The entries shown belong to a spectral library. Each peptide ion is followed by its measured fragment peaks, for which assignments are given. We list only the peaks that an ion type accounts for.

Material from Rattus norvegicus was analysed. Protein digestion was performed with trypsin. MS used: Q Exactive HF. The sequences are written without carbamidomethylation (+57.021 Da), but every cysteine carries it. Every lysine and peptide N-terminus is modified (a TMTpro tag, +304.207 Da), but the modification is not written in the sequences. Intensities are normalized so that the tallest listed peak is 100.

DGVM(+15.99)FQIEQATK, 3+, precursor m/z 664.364
(120.081, 41) [immonium F]
(305.214, 24) [cleaved tag]
(451.320, 100) [y1]
(552.368, 23) [y2]
(576.331, 26) [b3]
(623.405, 13) [y3]
(659.369, 6) [b4-CH4SO]
(723.366, 51) [b4]
(751.464, 6) [y4]
(870.434, 10) [b5]
(934.495, 7) [b6-CH4SO]
(998.490, 29) [b6]
Reliability: confident, 99%

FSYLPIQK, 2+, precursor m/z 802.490
(120.081, 4) [immonium F]
(136.076, 4) [immonium Y]
(305.214, 14) [cleaved tag]
(339.203, 3) [PIQ internal]
(424.288, 8) [a1]
(451.320, 24) [y1]
(452.283, 19) [b1]
(521.305, 2) [b2-H2O]
(539.315, 19) [b2]
(561.369, 2) [y2-H2O]
(562.352, 5) [y2-NH3]
(579.379, 20) [y2]
(674.383, 16) [a3]
(684.368, 9) [b3-H2O]
(692.463, 5) [y3]
(702.378, 50) [b3]
(772.490, 3) [y4-NH3]
(787.467, 14) [a4]
(789.515, 100) [y4]
(815.462, 69) [b4]
(902.599, 14) [y5]
(912.516, 4) [b5]
(997.605, 2) [a6]
(1025.599, 10) [b6]
(1065.663, 4) [y6]
(1152.696, 7) [y7]
(1153.658, 6) [b7]
(1603.973, 65) [p]
Reliability: confident, 99%